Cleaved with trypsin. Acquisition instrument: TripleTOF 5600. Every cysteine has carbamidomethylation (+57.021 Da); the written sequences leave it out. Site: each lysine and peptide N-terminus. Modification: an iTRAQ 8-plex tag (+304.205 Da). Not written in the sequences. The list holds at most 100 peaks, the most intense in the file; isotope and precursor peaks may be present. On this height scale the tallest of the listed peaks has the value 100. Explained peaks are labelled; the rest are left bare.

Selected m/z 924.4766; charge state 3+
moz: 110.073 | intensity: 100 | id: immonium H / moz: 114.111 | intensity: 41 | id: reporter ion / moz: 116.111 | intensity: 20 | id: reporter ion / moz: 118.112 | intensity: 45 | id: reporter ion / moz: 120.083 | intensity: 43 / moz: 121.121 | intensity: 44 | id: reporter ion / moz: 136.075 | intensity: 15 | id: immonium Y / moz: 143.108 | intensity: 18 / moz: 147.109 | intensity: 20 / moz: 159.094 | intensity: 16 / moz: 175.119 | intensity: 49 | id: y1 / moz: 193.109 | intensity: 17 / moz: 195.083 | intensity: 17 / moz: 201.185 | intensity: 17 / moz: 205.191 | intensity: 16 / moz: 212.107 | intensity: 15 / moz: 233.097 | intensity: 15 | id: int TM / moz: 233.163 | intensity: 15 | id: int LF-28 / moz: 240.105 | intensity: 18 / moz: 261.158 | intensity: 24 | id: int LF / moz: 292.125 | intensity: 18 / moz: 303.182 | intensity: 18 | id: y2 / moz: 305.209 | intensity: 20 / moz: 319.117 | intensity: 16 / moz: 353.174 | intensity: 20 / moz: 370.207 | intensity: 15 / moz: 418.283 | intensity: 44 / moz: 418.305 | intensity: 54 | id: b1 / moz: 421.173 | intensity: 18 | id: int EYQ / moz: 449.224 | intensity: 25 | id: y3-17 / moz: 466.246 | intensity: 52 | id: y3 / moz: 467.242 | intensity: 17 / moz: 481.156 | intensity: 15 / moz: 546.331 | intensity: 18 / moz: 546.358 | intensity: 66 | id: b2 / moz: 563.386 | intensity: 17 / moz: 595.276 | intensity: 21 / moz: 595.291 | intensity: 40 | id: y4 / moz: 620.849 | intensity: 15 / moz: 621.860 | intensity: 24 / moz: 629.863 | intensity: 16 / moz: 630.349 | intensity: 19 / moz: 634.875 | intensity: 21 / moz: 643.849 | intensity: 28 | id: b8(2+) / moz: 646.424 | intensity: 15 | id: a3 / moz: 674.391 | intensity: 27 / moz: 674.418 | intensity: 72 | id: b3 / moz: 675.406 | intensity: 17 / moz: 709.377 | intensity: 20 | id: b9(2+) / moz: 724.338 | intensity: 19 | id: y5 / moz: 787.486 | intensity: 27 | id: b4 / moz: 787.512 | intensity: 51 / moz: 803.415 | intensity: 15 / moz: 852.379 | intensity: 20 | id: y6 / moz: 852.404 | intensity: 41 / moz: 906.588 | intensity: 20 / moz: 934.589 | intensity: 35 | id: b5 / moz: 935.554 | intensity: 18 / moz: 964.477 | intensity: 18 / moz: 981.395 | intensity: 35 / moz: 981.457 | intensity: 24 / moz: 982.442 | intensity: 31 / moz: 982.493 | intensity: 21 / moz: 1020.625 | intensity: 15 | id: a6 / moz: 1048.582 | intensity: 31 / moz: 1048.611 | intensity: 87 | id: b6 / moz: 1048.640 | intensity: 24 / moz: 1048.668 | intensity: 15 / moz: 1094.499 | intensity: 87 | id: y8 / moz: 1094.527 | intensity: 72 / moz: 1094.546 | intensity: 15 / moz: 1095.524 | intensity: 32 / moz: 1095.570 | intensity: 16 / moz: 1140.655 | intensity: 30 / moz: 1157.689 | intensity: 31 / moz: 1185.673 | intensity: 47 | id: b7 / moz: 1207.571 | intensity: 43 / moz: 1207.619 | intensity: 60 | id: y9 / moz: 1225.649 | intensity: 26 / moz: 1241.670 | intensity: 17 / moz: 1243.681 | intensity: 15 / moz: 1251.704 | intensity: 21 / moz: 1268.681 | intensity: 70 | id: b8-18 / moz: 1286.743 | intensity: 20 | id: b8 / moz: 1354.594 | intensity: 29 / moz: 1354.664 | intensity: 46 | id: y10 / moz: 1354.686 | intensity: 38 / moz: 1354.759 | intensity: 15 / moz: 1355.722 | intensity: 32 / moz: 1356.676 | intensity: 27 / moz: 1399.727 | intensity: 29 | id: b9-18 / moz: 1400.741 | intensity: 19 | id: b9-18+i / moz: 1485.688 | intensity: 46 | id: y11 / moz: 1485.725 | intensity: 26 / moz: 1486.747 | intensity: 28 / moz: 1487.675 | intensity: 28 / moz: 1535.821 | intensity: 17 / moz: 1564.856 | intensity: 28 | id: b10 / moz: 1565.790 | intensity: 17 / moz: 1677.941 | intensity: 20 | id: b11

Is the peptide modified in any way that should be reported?
No reportable modification.

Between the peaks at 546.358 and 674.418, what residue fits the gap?
Gap of 128.060 observed, consistent with residue mass 128.059 for glutamine (Q).

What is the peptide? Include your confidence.
* LQQLFNHTMFILEQEEYQR, probability 99%

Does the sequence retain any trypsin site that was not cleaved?
No missed cleavages.

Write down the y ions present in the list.
y1, y2, y3, y4, y5, y6, y8, y9, y10 and y11.

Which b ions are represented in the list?
b1, b2, b3, b4, b5, b6, b7, b8, b9, b10 and b11.

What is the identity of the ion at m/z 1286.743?
That's b8 at m/z 1286.743, in other words the first 8 residues (LQQLFNHT), charge 1+.